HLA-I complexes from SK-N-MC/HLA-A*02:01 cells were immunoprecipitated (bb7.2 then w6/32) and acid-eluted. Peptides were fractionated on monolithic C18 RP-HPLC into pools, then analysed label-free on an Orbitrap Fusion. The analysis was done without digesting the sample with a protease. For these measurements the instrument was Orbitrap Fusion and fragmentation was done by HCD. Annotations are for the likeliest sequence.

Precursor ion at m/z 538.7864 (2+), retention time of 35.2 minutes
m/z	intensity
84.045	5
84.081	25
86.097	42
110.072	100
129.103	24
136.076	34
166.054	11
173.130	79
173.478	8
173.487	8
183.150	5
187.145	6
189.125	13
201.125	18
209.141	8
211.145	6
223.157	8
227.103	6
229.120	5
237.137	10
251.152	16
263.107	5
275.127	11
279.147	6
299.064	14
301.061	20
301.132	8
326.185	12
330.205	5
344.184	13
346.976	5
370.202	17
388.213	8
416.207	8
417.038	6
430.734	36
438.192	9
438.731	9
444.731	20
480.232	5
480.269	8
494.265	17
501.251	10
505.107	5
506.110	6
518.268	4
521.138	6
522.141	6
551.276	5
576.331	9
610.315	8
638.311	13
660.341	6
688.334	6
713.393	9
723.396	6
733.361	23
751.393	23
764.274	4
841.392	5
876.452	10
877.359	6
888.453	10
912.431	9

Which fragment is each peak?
[(189.125, "y2"), (326.185, "y3"), (576.331, "y5"), (713.393, "y6"), (876.452, "y7"), (438.731, "y7(2+)"), (201.125, "b2"), (501.251, "b4"), (638.311, "b5"), (751.393, "b6"), (888.453, "b7"), (444.731, "b7(2+)"), (494.265, "b8(2+)"), (173.130, "a2"), (610.315, "a5"), (723.396, "a6"), (209.141, "HV-CO internal"), (223.157, "HL-CO internal"), (237.137, "HV internal"), (251.152, "HL internal"), (275.127, "HH internal"), (301.132, "YH internal"), (388.213, "HHL internal"), (438.192, "YHH internal"), (551.276, "LYHH internal"), (86.097, "immonium L/I"), (110.072, "immonium H"), (136.076, "immonium Y")]

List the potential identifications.
SLYHHLHVA
Chance of being right: 0.99